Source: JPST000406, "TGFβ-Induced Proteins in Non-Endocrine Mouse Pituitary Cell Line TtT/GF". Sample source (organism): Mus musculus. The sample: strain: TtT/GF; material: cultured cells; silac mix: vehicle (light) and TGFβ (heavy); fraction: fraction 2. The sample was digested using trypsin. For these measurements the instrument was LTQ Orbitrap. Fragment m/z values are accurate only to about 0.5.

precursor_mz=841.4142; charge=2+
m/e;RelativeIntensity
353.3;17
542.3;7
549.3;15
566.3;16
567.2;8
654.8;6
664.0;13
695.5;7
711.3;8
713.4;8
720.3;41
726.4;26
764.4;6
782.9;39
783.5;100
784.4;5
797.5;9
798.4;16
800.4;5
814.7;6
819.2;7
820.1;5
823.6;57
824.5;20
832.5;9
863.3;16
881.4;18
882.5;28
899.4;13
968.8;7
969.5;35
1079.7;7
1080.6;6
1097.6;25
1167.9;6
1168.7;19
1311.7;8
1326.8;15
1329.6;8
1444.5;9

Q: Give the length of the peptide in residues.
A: Length: 16 residues.

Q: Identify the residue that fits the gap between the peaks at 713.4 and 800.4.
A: Taking the difference yields 87.0, in agreement with serine (S), residue mass 87.0.

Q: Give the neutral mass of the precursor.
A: 1680.814 Da [(m/z − 1.00728) × 2].

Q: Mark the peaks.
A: {"y(3)+ +DGR[Label:13C(6)]": 353.3, "y(5)+ +NV": 566.3, "y(6)+ +C[Carbamidomethyl]": 726.4, "y(7)+ +G": 783.5, "y(8)+ +V": 882.5, "y(9)+ +S": 969.5, "y(10)+ +Q": 1097.6, "y(11)+ +A": 1168.7, "y(13)+ +GT": 1326.8, "y(13)++": 664.0, "y(14)++ +L": 720.3, "b(7)+": 713.4, "b(8)+ +S": 800.4, "b(9)+ +V": 899.4, "b(13)+": 1329.6, "b(14)+ +D": 1444.5, "y(13)-H2O++": 654.8, "b(7)-H2O+": 695.5, "b(9)-H2O+": 881.4, "b(13)-H2O+": 1311.7, "y(5)-NH3+ or y(10)++": 549.3, "precursor-H2O++": 832.5, "y(7)+ M+1": 784.4}

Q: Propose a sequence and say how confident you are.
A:
#1 EILGTAQSVGC[Carbamidomethyl]NVDGR[Label:13C(6)] (near certain)

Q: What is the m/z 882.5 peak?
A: m/z 882.5 is assigned as y(8)+, that is, the last 8 residues (VGCNVDGR), charge 1+.

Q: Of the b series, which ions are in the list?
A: b7, b8, b9, b13 and b14.

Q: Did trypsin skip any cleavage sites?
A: No, none.